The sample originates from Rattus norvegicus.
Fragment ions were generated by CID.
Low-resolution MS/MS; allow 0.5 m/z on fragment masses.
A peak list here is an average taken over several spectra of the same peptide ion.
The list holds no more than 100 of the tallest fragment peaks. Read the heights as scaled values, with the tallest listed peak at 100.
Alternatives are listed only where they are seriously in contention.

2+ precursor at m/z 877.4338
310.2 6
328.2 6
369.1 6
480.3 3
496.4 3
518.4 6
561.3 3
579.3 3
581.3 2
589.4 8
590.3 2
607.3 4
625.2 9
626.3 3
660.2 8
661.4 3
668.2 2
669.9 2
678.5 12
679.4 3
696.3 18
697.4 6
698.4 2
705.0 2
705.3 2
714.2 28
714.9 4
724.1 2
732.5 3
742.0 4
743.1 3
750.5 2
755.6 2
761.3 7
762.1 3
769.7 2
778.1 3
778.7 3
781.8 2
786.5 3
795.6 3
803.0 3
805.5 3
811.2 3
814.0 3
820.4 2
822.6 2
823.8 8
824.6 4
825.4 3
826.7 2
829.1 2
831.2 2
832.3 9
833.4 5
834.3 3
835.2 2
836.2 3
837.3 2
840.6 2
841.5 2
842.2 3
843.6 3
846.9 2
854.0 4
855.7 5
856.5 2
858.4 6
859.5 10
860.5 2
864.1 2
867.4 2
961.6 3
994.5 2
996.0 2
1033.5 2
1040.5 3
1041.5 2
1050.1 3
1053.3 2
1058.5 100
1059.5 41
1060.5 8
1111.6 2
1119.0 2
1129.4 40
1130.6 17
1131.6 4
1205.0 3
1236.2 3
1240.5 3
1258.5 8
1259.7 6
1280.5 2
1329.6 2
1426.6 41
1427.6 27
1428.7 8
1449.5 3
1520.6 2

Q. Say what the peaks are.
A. [(518.4, "y6"), (589.4, "y7 +A"), (660.2, "y8 +A"), (761.3, "y9 +T"), (832.3, "y10 +A"), (1058.5, "y12 +PE"), (1129.4, "y13 +A"), (1258.5, "y14 +E"), (1329.6, "y15 +A"), (1426.6, "y16 +P"), (714.2, "y16++"), (328.2, "b3 +PTE"), (625.2, "b6 +PAE"), (696.3, "b7 +A"), (1449.5, "b16"), (1520.6, "b17 +A"), (1040.5, "y12-H2O"), (1240.5, "y14-H2O"), (607.3, "b6-H2O"), (668.2, "a7"), (590.3, "y7 iso1"), (626.3, "b6 iso1"), (697.4, "b7 iso1"), (833.4, "y10 iso1"), (1059.5, "y12 iso1"), (1130.6, "y13 iso1"), (1259.7, "y14 iso1"), (1427.6, "y16 iso1")]

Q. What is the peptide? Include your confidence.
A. PTEPAEAPEATAAGGVASK
Estimated confidence: 99%

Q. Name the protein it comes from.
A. Triokinase/FMN cyclase (Tkfc, Q4KLZ6), residues 354 to 372.

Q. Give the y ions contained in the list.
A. y6, y7, y8, y9, y10, y12, y13, y14, y15 and y16.